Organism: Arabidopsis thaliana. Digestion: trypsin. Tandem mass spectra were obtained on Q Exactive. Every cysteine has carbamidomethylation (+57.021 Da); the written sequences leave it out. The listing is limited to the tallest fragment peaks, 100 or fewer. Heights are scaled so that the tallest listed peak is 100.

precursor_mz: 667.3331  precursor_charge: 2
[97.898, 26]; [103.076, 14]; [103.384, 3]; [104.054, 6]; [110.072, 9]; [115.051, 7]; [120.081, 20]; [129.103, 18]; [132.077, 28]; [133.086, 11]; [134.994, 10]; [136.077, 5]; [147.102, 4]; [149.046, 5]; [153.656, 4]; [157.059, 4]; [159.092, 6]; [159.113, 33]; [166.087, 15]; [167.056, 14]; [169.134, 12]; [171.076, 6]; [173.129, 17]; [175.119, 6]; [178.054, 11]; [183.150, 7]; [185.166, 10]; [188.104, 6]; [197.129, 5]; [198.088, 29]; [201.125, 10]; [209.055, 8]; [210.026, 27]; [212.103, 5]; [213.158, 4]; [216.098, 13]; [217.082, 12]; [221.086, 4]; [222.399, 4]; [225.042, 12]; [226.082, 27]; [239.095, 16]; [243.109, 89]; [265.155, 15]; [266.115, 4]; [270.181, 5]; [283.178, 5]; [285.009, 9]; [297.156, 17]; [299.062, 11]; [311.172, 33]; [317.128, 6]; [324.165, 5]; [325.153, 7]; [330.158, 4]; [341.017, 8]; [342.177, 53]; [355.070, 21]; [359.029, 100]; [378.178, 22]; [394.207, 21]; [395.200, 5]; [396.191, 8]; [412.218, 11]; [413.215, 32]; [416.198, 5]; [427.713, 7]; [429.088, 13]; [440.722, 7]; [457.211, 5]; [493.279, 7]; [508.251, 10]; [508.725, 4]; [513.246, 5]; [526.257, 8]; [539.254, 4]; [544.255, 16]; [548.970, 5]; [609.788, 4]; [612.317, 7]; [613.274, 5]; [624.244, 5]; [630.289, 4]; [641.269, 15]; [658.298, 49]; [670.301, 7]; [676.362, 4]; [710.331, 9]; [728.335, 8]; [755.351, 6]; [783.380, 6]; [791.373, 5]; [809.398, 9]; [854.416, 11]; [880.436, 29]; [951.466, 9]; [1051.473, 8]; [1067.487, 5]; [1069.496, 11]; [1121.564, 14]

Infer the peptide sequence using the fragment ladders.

Given a precursor m/z of 667.3331 and a charge of 2+, the neutral mass equals 1332.652 Da.

The y ions, taken from the C-terminus, build up from water plus a proton (19.018):
y1 166.087: +147.069 = F
y2 265.155: +99.068 = V
y 676.362: +411.207 = an unassigned stretch
What remains between the final y ion and the whole peptide (MH+)? 657.30 = an unassigned stretch

b ladder, read from the N-terminal end, beginning with a proton (1.007):
b2 243.109: +242.102 = possibly N + Q (order not shown)
b3 342.177: +99.068 = V
b4 413.215: +71.038 = A
b5 544.255: +131.040 = M
b6 658.298: +114.043 = N
b7 755.351: +97.053 = P
b8 854.416: +99.065 = V

Between the cleavages of b 854.416 and y 265.155, by the precursor mass: 215.10 = possibly N + T, or Q + S (order not shown)

These steps get as far as <gap 242.102>VAMNPV<gap 215.10>VF, leaving the gaps open.

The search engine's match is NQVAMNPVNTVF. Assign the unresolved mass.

242.102 Da is NQ, whose residues add up to 242.102.
215.10 Da is NT, whose residues add up to 215.091.
The peptide's calculated mass is 1332.650 Da.

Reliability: confident
Ion assignments: 166.087 [y1]; 265.155 [y2]; 676.362 [y6]; 243.109 [b2]; 342.177 [b3]; 413.215 [b4]; 544.255 [b5]; 658.298 [b6]; 755.351 [b7]; 854.416 [b8]; 226.082 [b2-NH3]; 324.165 [b3-H2O]; 325.153 [b3-NH3]; 395.200 [b4-H2O]; 396.191 [b4-NH3]; 641.269 [b6-NH3]; 311.172 [internal NPV]; 317.128 [internal AMN]; 412.218 [internal PVNT]; 416.198 [internal VAMN]; 104.054 [immonium M]; 120.081 [immonium F]